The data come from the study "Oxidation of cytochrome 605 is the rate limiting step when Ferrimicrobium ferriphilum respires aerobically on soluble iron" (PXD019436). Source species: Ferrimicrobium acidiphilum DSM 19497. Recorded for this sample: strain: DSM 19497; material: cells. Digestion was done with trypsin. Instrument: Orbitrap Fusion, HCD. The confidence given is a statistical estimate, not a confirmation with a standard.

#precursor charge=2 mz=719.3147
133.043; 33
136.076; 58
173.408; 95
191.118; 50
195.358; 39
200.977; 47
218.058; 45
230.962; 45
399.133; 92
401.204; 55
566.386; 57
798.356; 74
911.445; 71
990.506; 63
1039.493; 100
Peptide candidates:
  AFQENHALQC[Carbamidomethyl]GY (80%)
  something else (20%)
Neutral mass: 1436.615 Da
Ions assigned: 133.043 = imm(C(cam)), 136.076 = imm(Y), 191.118 = a2, 218.058 = internal-C[Carbamidomethyl]G, 399.133 = y3, 798.356 = b7, 911.445 = b8, 1039.493 = b9